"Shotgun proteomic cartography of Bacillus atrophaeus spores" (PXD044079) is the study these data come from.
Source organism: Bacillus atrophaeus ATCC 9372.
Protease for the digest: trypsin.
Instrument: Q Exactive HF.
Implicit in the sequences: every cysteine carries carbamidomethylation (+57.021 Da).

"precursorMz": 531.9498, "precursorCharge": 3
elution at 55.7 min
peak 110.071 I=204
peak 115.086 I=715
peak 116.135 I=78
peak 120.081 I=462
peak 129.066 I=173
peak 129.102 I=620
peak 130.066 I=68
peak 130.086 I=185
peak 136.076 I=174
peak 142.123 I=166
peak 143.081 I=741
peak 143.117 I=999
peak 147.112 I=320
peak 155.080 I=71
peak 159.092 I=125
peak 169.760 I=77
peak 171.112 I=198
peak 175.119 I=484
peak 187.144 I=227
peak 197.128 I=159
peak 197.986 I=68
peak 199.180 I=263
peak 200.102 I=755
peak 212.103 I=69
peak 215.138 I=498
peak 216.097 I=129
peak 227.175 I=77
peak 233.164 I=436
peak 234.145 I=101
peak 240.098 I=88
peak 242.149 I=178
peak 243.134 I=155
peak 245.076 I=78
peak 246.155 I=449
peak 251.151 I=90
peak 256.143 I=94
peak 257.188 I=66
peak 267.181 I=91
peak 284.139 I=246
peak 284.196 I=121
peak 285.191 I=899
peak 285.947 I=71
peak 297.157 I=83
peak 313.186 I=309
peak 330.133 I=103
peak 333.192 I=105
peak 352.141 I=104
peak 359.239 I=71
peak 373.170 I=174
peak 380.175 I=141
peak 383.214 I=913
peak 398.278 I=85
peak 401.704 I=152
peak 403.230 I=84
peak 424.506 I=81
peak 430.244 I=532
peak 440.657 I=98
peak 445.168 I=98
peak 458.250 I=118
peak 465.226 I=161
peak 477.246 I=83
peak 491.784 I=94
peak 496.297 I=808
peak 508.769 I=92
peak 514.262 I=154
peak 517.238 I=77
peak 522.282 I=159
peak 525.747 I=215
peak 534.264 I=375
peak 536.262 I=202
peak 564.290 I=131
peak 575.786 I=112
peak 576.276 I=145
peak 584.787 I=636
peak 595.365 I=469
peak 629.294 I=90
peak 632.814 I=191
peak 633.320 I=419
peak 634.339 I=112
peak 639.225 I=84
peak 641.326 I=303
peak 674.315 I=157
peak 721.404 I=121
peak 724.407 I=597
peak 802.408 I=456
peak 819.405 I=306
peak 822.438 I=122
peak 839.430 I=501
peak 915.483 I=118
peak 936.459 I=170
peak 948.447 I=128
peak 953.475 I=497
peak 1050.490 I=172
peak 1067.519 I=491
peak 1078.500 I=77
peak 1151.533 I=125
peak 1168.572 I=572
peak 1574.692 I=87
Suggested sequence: AAGIITNNDEVIHAR (99%)
PTMs: none
Molecular formula: C67H112N22O23
Calculated monoisotopic mass: 1592.8271 Da
Bond coverage: 13 of 14
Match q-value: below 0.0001
Neutral mass: 1592.828 Da
Annotation:
- imm. H, 110.07
- a2, 115.09
- int AG, 129.07
- b2, 143.08
- int GI-CO, 143.12
- int GI, 171.11
- y1, 175.12
- int IT-CO, 187.14
- int IT-H2O, 197.13
- int II-CO, 199.18
- b3, 200.10
- int IT, 215.14
- int TN, 216.10
- int II, 227.18
- int AGI, 242.15
- int DE, 245.08
- y2, 246.16
- int IH, 251.15
- int GII, 284.20
- a4, 285.19
- b4, 313.19
- y3, 383.21
- int TNND, 445.17
- y8^2+, 477.25
- y4, 496.30
- y9-NH3^2+, 525.75
- y9^2+, 534.26
- y10-H2O^2+, 575.79
- y10-NH3^2+, 576.28
- y10^2+, 584.79
- y5, 595.37
- y11-NH3^2+, 632.81
- y11^2+, 641.33
- y6, 724.41
- y7, 839.43
- y8, 953.48
- y9-NH3, 1050.49
- y9, 1067.52
- y10-NH3, 1151.53
- y10, 1168.57